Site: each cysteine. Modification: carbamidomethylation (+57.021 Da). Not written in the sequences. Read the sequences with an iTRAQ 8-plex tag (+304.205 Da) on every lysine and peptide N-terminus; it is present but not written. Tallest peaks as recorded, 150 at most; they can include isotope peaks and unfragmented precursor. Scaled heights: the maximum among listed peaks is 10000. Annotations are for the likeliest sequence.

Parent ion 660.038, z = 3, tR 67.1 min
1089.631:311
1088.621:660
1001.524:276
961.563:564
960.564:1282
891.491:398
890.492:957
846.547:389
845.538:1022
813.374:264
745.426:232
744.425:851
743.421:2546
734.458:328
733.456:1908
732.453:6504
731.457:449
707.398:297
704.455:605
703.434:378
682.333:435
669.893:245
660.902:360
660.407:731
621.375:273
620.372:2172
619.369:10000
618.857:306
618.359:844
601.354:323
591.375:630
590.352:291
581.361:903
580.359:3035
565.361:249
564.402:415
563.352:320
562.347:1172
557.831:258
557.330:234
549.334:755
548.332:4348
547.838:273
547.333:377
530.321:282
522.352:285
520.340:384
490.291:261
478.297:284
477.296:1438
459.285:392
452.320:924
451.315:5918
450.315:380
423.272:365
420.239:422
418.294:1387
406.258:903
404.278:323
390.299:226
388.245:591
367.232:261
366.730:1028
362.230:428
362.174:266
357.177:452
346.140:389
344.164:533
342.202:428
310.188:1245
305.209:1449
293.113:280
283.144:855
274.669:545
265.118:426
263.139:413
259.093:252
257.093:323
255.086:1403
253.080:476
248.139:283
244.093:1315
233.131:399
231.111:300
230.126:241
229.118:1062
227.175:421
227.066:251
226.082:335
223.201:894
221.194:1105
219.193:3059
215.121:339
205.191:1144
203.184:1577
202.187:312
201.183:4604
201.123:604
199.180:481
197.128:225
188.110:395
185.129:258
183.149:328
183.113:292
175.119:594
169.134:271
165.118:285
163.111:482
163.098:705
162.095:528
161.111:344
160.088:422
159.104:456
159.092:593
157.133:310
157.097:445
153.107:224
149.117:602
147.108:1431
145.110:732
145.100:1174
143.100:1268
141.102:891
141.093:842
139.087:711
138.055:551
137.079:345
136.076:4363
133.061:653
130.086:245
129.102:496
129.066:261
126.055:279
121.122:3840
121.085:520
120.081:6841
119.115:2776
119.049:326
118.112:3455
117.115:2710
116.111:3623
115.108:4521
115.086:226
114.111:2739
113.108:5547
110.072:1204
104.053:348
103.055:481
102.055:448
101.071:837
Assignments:
- y1, 451.315
- y2, 580.359
- y3, 743.421
- y4, 890.492
- b1, 406.258
- b2, 477.296
- b3, 548.332
- b4, 619.369
- b5, 732.453
- b6, 845.538
- b7, 960.564
- b8, 1088.621
- y2-H2O, 562.347
- y5-NH3, 1001.524
- b2-H2O, 459.285
- b3-H2O, 530.321
- b4-H2O, 601.354
- a3, 520.340
- a4, 591.375
- a5, 704.455
- internal AL-CO, 157.133
- internal AL, 185.129
- internal LL-CO, 199.180
- internal LD-CO, 201.123
- internal LL, 227.175
- internal LD, 229.118
- internal DQ, 244.093
- internal YE-CO, 265.118
- internal YE, 293.113
- internal LLD, 342.202
- internal LDQ, 357.177
- Q immonium, 101.071
- E immonium, 102.055
- Y immonium, 136.076
- intact tag, 305.209
- reporter ion, 113.108
- reporter ion, 114.111
- reporter ion, 115.108
- reporter ion, 116.111
- reporter ion, 117.115
- reporter ion, 118.112
- reporter ion, 119.115
- reporter ion, 121.122
- Y immonium M+1, 137.079
- y1 M+1, 452.320
- b2 M+1, 478.297
- b3 M+1, 549.334
- y2-H2O M+1, 563.352
- y2 M+1, 581.361
- b4 M+1, 620.372
- b4 M+2, 621.375
- b5 M+1, 733.456
- b5 M+2, 734.458
- y3 M+1, 744.425
- y3 M+2, 745.426
- b6 M+1, 846.547
- y4 M+1, 891.491
- b7 M+1, 961.563
- b8 M+1, 1089.631
Call: TAAALLDQFYEK (0.99)
Monoisotopic mass: 1977.1033 Da
Matched intensity: 61%
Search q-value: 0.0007
Measured neutral mass: 1977.092 Da
Order not shown by the fragments: none

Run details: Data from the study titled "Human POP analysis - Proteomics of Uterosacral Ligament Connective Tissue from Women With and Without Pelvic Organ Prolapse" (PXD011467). Material from Homo sapiens was analysed. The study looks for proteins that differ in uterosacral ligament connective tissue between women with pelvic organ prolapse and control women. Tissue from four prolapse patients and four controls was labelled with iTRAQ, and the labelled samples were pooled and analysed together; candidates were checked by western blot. Experimental condition: material: uterosacral ligament connective tissue. Enzymatic digestion was performed using trypsin. The mass spectrometer was Q Exactive.